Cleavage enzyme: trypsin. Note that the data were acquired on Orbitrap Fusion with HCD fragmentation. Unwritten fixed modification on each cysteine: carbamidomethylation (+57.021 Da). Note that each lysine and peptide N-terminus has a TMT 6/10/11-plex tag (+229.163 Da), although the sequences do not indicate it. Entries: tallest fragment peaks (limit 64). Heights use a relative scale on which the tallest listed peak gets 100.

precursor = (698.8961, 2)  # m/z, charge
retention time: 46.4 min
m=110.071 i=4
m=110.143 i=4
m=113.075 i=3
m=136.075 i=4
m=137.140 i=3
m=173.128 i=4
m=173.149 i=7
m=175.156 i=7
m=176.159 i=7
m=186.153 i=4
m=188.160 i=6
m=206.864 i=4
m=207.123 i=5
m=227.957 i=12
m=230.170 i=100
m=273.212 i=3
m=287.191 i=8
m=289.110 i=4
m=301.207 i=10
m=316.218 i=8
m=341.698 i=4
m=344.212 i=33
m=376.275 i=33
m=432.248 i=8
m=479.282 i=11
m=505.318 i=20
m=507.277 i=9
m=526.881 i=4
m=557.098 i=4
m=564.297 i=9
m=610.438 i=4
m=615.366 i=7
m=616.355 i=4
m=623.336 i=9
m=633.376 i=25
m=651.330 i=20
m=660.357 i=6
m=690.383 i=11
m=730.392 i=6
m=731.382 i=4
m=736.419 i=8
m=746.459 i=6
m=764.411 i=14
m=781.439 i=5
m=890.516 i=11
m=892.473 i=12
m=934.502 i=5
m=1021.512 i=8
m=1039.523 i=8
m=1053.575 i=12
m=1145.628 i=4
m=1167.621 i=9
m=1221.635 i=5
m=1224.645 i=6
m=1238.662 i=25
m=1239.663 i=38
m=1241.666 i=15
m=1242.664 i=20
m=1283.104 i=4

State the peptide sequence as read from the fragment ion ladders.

Precursor record: m/z 698.8961 | charge 2+ | neutral mass 1395.778 Da.

y-ion ladder, read starting at the C-terminus, from H2O plus a proton (19.018):
y1 376.275: +357.257 = K(+229.16)
y2 505.318: +129.043 = E
y3 633.376: +128.058 = Q
y4 746.459: +113.083 = L/I
y6 890.516: +144.057 = a gap (could be G + S, in either order)
y7 1053.575: +163.059 = Y
Beyond the last y ion, up to the whole peptide (MH+): 343.21 = N with the terminal +229.16

Series: b; read from: N-terminus; start: a proton (1.007):
b1 344.212: +343.205 = N with the terminal +229.16
b2 507.277: +163.065 = Y
b3 564.297: +57.020 = G
b4 651.330: +87.033 = S
b5 764.411: +113.081 = L/I
b6 892.473: +128.062 = Q
b7 1021.512: +129.039 = E
What is left from the last b ion to MH+ less water: 357.26 = K(+229.16)

The spectrum matches NYGSIQEK, whose calculated mass is 1395.776 Da. Caveat: nothing in these steps tells L from I.

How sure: 0.99
Peak labels: 136.075 [Imm-Y]; 230.170 [cleaved tag]; 316.218 [a1]; 344.212 [b1]; 376.275 [y1]; 479.282 [a2]; 505.318 [y2]; 507.277 [b2]; 564.297 [b3]; 615.366 [y3-H2O]; 616.355 [y3-NH3]; 623.336 [a4]; 633.376 [y3]; 651.330 [b4]; 690.383 [precursor-NH3++]; 736.419 [a5]; 746.459 [y4]; 764.411 [b5]; 890.516 [y6]; 892.473 [b6]; 1021.512 [b7]; 1053.575 [y7]